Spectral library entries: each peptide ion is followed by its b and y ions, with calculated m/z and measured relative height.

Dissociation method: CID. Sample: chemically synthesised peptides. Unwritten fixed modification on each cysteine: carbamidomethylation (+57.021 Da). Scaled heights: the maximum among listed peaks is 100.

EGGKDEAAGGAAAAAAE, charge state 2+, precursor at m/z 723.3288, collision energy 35
'219.098' '5' = y2
'290.135' '7' = y3
'361.172' '8' = y4
'372.188' '3' = b4
'432.209' '8' = y5
'472.209' '2' = b11 2+
'487.215' '5' = b5
'503.246' '10' = y6
'507.728' '4' = b12 2+
'543.247' '19' = b13 2+
'574.283' '4' = y7
'578.765' '57' = b14 2+
'614.284' '100' = b15 2+
'616.257' '8' = b6
'630.297' '18' = y15 2+
'631.305' '11' = y8
'649.802' '48' = b16 2+
'658.807' '4' = y16 2+
'687.294' '30' = b7
'688.326' '34' = y9
'758.332' '30' = b8
'759.363' '33' = y10
'815.353' '8' = b9
'830.400' '13' = y11
'872.374' '5' = b10
'943.412' '17' = b11
'959.443' '5' = y12
'1014.449' '17' = b12
'1074.470' '4' = y13
'1085.486' '21' = b13
'1156.523' '25' = b14
'1227.560' '12' = b15
'1298.597' '1' = b16

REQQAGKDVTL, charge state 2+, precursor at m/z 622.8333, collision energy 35
'233.150' '11' = y2
'286.151' '7' = b2
'332.218' '2' = y3
'399.714' '11' = b7 2+
'414.210' '12' = b3
'447.245' '1' = y4
'457.228' '70' = b8 2+
'506.762' '100' = b9 2+
'542.268' '30' = b4
'544.783' '2' = y10 2+
'557.286' '24' = b10 2+
'575.340' '4' = y5
'613.305' '79' = b5
'632.361' '4' = y6
'670.327' '32' = b6
'703.398' '5' = y7
'798.422' '34' = b7
'831.457' '1' = y8
'913.449' '19' = b8
'959.516' '2' = y9
'1012.517' '14' = b9

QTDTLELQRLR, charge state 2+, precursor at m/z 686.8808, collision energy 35
'230.114' '1' = b2
'288.203' '2' = y2
'343.227' '4' = y5 2+
'345.140' '3' = b3
'444.304' '2' = y3
'464.290' '3' = y7 2+
'514.814' '100' = y8 2+
'559.272' '2' = b5
'572.363' '15' = y4
'599.825' '2' = b10 2+
'622.852' '5' = y10 2+
'814.489' '2' = y6
'1028.621' '3' = y8
'1085.559' '3' = b9
'1198.643' '8' = b10

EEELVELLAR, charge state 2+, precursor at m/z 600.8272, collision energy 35
'175.119' '5' = y1
'246.156' '47' = y2
'259.092' '5' = b2
'359.240' '61' = y3
'388.135' '7' = b3
'407.263' '1' = y7 2+
'471.785' '4' = y8 2+
'472.324' '77' = y4
'501.219' '10' = b4
'536.306' '2' = y9 2+
'700.435' '100' = y6
'729.330' '7' = b6
'813.519' '21' = y7
'842.414' '12' = b7
'942.562' '19' = y8
'955.498' '26' = b8
'1026.535' '7' = b9

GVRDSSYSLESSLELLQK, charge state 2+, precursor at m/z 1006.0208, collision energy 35
'313.198' '6' = b3
'388.255' '23' = y3
'428.225' '21' = b4
'483.238' '4' = b9 2+
'501.340' '36' = y4
'515.257' '2' = b5
'523.790' '2' = y9 2+
'547.759' '4' = b10 2+
'580.332' '4' = y10 2+
'602.289' '13' = b6
'623.848' '4' = y11 2+
'630.382' '19' = y5
'634.791' '4' = b12 2+
'691.333' '6' = b13 2+
'705.380' '2' = y12 2+
'743.466' '38' = y6
'748.896' '2' = y13 2+
'755.855' '19' = b14 2+
'765.353' '30' = b7
'792.412' '6' = y14 2+
'812.397' '23' = b15 2+
'830.498' '23' = y7
'849.925' '6' = y15 2+
'852.385' '28' = b8
'868.939' '13' = b16 2+
'917.530' '66' = y8
'927.976' '21' = y16 2+
'932.968' '21' = b17 2+
'965.469' '64' = b9
'977.510' '17' = y17 2+
'1046.573' '28' = y9
'1094.511' '94' = b10
'1159.657' '15' = y10
'1181.543' '36' = b11
'1246.689' '21' = y11
'1268.575' '28' = b12
'1381.659' '40' = b13
'1409.752' '11' = y12
'1496.784' '6' = y13
'1510.702' '100' = b14
'1583.816' '28' = y14
'1623.786' '66' = b15
'1698.843' '9' = y15
'1736.870' '96' = b16
'1864.929' '17' = b17

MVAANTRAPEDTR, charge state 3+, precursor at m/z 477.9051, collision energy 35
'231.116' '9' = b2
'276.167' '8' = y2
'302.153' '2' = b3
'373.190' '1' = b4
'530.263' '3' = y9 2+
'565.781' '4' = y10 2+
'578.774' '6' = b11 2+
'601.300' '100' = y11 2+
'650.834' '16' = y12 2+

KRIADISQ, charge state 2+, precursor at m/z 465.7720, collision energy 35
'147.076' '46' = y1
'234.108' '70' = y2
'235.166' '7' = b4 2+
'285.203' '15' = b2
'292.679' '2' = b5 2+
'347.193' '21' = y3
'349.221' '7' = b6 2+
'392.737' '17' = b7 2+
'398.287' '3' = b3
'401.725' '11' = y7 2+
'469.325' '2' = b4
'533.257' '2' = y5
'584.352' '80' = b5
'646.341' '4' = y6
'697.436' '100' = b6
'784.468' '82' = b7
'802.442' '12' = y7

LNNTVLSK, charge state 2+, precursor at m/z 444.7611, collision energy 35
'147.113' '5' = y1
'228.134' '41' = b2
'234.145' '27' = y2
'331.198' '1' = y6 2+
'342.177' '6' = b3
'347.229' '27' = y3
'388.219' '5' = y7 2+
'542.293' '6' = b5
'547.345' '23' = y5
'655.377' '5' = b6
'661.388' '100' = y6
'742.409' '4' = b7
'775.431' '27' = y7

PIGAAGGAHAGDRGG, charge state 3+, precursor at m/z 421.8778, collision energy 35
'211.144' '8' = b2
'335.157' '4' = y7 2+
'339.203' '1' = b4
'366.693' '4' = b9 2+
'402.212' '3' = b10 2+
'410.240' '1' = b5
'427.697' '2' = y10 2+
'461.210' '6' = y5
'463.215' '8' = y11 2+
'498.734' '3' = y12 2+
'527.245' '100' = y13 2+
'532.247' '5' = y6
'583.787' '18' = y14 2+
'669.306' '1' = y7

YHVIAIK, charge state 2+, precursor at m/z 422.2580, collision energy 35
'147.113' '7' = y1
'260.197' '3' = y2
'301.130' '74' = b2
'331.234' '6' = y3
'340.726' '63' = y6 2+
'400.198' '16' = b3
'444.318' '18' = y4
'513.282' '3' = b4
'543.386' '100' = y5
'584.319' '10' = b5
'680.445' '6' = y6
'697.403' '22' = b6

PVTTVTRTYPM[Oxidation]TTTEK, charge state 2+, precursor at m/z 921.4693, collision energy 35
'276.155' '1' = y2
'298.176' '2' = b3
'377.203' '6' = y3
'399.224' '2' = b4
'428.748' '2' = b8 2+
'478.251' '7' = y4
'493.729' '2' = y8 2+
'498.292' '3' = b5
'558.806' '2' = b10 2+
'579.298' '7' = y5
'599.340' '1' = b6
'632.324' '2' = b11 2+
'672.827' '4' = y11 2+
'682.848' '3' = b12 2+
'722.361' '2' = y12 2+
'726.334' '2' = y6
'733.371' '1' = b13 2+
'755.441' '12' = b7
'772.885' '6' = y13 2+
'783.895' '4' = b14 2+
'823.387' '62' = y7
'848.417' '3' = b15 2+
'856.489' '17' = b8
'872.943' '5' = y15 2+
'986.450' '11' = y8
'1019.552' '100' = b9
'1087.498' '7' = y9
'1116.605' '4' = b10
'1243.599' '3' = y10
'1263.640' '11' = b11
'1344.646' '8' = y11
'1364.688' '9' = b12
'1443.715' '2' = y12
'1465.736' '10' = b13
'1544.762' '1' = y13
'1566.783' '6' = b14
'1645.810' '2' = y14
'1695.826' '7' = b15

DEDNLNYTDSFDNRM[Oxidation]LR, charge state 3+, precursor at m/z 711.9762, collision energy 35
'245.077' '6' = b2
'353.195' '3' = y5 2+
'360.104' '4' = b3
'410.708' '2' = y6 2+
'474.147' '4' = b4
'484.243' '1' = y7 2+
'527.759' '8' = y8 2+
'585.272' '6' = y9 2+
'587.231' '15' = b5
'591.340' '1' = y4
'635.796' '27' = y10 2+
'701.274' '20' = b6
'705.382' '3' = y5
'717.328' '7' = y11 2+
'774.349' '97' = y12 2+
'820.409' '2' = y6
'830.891' '33' = y13 2+
'864.337' '3' = b7
'887.912' '30' = y14 2+
'945.426' '100' = y15 2+